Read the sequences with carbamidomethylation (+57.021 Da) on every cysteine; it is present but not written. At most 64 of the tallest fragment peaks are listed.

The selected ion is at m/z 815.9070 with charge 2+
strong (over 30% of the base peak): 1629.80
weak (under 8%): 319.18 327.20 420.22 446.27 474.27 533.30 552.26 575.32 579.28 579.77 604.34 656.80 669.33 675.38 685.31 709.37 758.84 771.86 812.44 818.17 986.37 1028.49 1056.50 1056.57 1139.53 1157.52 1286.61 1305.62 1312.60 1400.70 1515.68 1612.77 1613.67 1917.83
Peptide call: VNLFTEDHAALTGSR
Probability: 99%
Alternative assignments: none
Elemental formula: C70H111N21O24
Monoisotopic mass: 1629.8111 Da
Precursor mass error: -7.1 ppm
Matched intensity: 17%
Backbone bonds with an ion: 10 of 14
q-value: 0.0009
Residues the ladder does not order: V1-N2, E6-D7, G13-R15
Explained peaks:
319.18	y3
420.22	y4
533.30	y5
604.34	y6
675.38	y7
812.44	y8
1056.50	y10
579.28	y11++
709.37	y13++
327.20	b3
474.27	b4
575.32	b5
1139.53	y11-H2O
1286.61	y12-H2O
1400.70	y13-NH3

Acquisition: This one is from Flavobacterium johnsoniae. The digestion used trypsin. These spectra were measured on timsTOF Pro.